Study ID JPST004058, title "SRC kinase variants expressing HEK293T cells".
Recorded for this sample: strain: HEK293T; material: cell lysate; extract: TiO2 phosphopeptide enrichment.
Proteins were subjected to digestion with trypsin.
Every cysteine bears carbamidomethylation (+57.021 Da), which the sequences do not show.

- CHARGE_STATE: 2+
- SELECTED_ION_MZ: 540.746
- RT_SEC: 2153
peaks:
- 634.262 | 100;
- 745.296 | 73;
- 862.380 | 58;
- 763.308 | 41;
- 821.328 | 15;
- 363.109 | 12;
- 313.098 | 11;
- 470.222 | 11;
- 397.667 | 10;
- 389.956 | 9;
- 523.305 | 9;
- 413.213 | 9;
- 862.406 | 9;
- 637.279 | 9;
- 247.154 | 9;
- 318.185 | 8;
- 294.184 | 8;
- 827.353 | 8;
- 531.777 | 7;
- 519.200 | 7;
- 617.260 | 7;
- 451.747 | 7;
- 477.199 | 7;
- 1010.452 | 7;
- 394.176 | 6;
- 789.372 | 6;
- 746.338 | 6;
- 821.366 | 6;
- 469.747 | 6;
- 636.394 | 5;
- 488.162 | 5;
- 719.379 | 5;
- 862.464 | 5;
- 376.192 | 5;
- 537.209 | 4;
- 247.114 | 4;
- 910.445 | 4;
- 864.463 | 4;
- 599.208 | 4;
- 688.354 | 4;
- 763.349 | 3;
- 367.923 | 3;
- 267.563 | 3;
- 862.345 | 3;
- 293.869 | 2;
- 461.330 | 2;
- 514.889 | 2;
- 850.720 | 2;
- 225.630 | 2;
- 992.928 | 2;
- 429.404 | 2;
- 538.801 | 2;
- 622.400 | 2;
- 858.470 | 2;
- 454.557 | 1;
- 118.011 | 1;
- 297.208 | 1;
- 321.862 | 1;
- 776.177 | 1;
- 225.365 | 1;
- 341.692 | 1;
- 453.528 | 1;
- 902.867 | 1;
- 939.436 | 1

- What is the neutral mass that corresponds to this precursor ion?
  1079.477 Da, which is the difference m/z − 1.00728 multiplied by 2.

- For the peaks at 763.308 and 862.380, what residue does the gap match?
  For a gap of 99.072, the match is valine (V), with residue mass 99.068.

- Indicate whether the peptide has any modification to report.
  Yes, record phosphorylation on Y6.

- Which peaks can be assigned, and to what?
  294.184 = y2 +FK, 537.209 = y3 +Y[+79.9663], 634.262 = y4 +P, 763.308 = y5 +E, 862.380 = y6 +V, 318.185 = b3 +AFV, 519.200 = y3-H2O, 745.296 = y5-H2O, 376.192 = internal FVE, 488.162 = internal PY[+79.9663]F

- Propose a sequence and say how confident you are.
  AFVEPY[+79.9663]FK (prob. 0.99)

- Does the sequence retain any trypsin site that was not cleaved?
  None.